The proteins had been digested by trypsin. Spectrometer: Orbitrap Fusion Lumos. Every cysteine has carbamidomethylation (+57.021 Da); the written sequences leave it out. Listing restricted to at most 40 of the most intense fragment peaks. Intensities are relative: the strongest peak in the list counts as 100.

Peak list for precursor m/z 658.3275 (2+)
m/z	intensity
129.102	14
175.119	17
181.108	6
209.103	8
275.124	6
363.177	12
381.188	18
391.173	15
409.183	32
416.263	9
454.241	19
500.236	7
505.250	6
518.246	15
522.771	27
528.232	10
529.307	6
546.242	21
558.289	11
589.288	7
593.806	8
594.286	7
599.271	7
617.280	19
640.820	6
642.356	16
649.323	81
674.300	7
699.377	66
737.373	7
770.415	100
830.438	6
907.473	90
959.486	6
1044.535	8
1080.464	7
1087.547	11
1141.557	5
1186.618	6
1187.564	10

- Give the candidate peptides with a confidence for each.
  1. EAAHHAGPELQR: 99%

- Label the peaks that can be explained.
  y1: 175.119
int AH-CO: 181.108
int AH: 209.103
int HH: 275.124
int HAGP: 363.177
a4: 381.188
b4-H2O: 391.173
b4: 409.183
y3: 416.263
y8^2: 454.241
a5: 518.246
y9^2: 522.771
b5-H2O: 528.232
b5: 546.242
y10^2: 558.289
a6: 589.288
y11^2: 593.806
b6-H2O: 599.271
b6: 617.280
y5: 642.356
parent-H2O^2: 649.323
b7: 674.300
y6: 699.377
y7: 770.415
y8: 907.473
y9: 1044.535
y11: 1186.618

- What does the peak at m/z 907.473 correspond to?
  The peak at m/z 907.473 comes from y8, that is, the last 8 residues (HAGPELQR), charge 1+.

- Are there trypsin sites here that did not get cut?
  Count: 0.

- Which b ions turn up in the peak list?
  b4, b5, b6 and b7.

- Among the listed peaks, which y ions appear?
  y1, y3, y5, y6, y7, y8, y9, y10 and y11.